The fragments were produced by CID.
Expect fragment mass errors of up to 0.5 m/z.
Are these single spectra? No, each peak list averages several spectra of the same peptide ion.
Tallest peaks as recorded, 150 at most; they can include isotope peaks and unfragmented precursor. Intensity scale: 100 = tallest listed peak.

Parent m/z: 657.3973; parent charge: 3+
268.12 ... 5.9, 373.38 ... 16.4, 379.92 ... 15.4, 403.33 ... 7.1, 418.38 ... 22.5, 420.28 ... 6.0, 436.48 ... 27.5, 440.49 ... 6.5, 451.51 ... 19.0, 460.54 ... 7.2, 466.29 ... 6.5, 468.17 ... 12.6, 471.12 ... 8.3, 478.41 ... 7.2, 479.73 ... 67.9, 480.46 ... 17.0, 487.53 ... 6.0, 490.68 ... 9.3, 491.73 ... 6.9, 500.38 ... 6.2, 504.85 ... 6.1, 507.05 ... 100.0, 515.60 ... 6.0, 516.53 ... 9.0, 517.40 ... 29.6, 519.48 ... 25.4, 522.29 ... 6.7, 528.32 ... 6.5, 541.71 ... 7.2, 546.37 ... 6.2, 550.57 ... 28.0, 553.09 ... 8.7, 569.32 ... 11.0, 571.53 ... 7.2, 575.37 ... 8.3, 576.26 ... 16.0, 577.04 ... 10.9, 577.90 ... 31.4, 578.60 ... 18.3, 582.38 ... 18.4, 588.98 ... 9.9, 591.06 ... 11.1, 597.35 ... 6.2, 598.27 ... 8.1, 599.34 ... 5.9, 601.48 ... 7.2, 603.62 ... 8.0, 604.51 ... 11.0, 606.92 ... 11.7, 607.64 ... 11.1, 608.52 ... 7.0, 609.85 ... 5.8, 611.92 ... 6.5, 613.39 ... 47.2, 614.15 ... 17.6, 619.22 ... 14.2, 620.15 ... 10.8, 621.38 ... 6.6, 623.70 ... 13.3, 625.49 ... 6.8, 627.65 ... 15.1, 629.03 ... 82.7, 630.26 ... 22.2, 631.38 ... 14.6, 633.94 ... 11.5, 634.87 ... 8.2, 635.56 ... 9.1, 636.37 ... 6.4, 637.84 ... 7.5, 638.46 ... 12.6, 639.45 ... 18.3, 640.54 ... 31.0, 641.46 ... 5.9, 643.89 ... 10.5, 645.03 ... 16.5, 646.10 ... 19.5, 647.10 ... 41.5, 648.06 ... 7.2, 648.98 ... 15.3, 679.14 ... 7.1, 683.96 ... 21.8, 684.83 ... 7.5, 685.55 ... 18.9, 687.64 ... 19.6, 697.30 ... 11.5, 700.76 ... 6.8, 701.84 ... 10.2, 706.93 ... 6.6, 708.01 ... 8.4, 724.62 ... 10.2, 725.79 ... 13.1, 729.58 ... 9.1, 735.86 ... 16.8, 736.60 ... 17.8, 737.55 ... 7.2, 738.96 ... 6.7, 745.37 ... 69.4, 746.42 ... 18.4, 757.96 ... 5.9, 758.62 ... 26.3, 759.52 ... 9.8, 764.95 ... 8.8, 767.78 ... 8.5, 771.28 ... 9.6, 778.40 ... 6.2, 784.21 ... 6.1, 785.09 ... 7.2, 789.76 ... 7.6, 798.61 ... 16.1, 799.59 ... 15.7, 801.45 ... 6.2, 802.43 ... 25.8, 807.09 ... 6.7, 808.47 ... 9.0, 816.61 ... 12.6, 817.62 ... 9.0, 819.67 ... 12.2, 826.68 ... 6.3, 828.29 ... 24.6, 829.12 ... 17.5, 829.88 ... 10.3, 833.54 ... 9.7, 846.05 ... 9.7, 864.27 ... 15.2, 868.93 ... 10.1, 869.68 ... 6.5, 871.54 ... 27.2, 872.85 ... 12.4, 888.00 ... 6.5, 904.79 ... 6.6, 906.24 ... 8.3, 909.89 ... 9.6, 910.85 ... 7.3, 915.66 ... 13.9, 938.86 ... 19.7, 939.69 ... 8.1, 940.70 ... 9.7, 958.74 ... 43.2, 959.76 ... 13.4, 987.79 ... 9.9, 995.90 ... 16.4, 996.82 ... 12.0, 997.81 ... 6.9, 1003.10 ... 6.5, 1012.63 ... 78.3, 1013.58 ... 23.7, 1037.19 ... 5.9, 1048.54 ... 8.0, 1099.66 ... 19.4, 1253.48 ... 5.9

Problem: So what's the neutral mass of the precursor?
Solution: In daltons, 1969.170, from (m/z − 1.00728) × 3.

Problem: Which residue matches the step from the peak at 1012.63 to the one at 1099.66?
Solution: Gap 87.03: serine (S), residue mass 87.03.

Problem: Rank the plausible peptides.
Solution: [iTRAQ8plex]-VIAVALSPVAPC[Carbamidomethyl]LSLR - high, 99%

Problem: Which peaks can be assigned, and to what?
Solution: 745.37 y(6), 816.61 y(7), 915.66 y(8), 1012.63 y(9), 507.05 y(9) 2+, 1099.66 y(10), 550.57 y(10) 2+, 606.92 y(11) 2+, 784.21 y(15) 2+, 517.40 b(2), 687.64 b(4), 758.62 b(5), 871.54 b(6), 958.74 b(7), 577.90 b(9) 2+, 613.39 b(10) 2+, 940.70 b(7)-H2O, 798.61 b(13) 2+ or y(7)-H2O, 746.42 y(6) M+1, 759.52 b(5) M+1, 959.76 b(7) M+1, 1013.58 y(9) M+1

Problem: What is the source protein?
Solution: Methionine--tRNA ligase, chloroplastic/mitochondrial (OVA1, Q9M2T9), residues 524 to 539.